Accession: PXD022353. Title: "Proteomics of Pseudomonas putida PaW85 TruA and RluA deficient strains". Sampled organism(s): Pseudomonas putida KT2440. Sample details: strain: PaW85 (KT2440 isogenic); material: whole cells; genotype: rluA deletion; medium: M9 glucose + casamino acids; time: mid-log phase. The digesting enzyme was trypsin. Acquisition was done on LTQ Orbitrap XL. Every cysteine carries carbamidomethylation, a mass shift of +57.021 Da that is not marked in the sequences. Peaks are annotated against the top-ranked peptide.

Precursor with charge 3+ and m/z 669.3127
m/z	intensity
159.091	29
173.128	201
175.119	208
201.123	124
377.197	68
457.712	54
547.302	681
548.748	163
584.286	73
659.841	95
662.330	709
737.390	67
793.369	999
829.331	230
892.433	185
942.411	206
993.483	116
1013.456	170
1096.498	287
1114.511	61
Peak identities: {"y1": 175.12, "y3": 377.20, "y5": 547.30, "y6": 662.33, "y7": 793.37, "y8": 892.43, "y9": 993.48, "b2": 201.12, "b8": 829.33, "b9": 942.41, "b10": 1013.46, "b11": 1114.51, "b11-H2O": 1096.50, "b11-H2O^2": 548.75, "a2": 173.13}
Leading candidate: VTGDHMGMLATVMN(deam)GLAMR
Match probability: 99%
PTMs: deamidation on N14 | Molecular formula: C82H140N24O26S4 | Precursor mass error: -4.5 ppm | Matched intensity: 93% | Bond coverage: 10 of 18 | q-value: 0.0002